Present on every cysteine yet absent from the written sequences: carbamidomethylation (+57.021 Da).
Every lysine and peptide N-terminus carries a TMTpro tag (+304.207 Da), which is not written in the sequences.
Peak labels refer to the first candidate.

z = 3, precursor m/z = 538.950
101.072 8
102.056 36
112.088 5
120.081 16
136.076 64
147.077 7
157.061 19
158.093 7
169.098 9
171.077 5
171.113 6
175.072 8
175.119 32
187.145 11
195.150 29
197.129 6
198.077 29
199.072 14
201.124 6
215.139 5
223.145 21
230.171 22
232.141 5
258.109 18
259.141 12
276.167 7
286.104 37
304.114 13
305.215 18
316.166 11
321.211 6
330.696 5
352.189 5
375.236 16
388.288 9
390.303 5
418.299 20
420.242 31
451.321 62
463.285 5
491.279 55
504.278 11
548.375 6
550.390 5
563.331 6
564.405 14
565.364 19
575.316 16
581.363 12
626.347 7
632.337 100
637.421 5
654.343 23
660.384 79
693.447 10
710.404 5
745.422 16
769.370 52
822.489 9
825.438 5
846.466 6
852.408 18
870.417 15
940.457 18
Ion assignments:
102.056  Imm-E
112.088  Imm-R-NH3
136.076  Imm-Y
158.093  y(1)-NH3+
171.113  LG internal
175.119  y(1)+
187.145  TL-CO internal
197.129  TL-H2O internal
201.124  VT internal
215.139  TL internal
258.109  GAE internal
259.141  y(2)-NH3+
276.167  y(2)+
305.215  cleaved tag
375.236  y(3)+
420.242  b(1)+
463.285  a(2)+
491.279  b(2)+
504.278  y(4)+
575.316  y(5)+
626.347  a(3)+
632.337  y(6)+
654.343  b(3)+
745.422  y(7)+
769.370  b(4)+
846.466  y(8)+
852.408  b(5)-H2O+
870.417  b(5)+
Best match: DAYDTLGAEVTR
Confidence: 99%
Theoretical neutral mass: 1613.8222 Da
Cleavages seen: 11 of 11
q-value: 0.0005
Observed mass: 1613.828 Da

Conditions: Source organism: Arabidopsis thaliana. Sample details: material: seedlings; medium: MS solid medium. enzyme=trypsin. Instrument and fragmentation method: Q Exactive HF, HCD.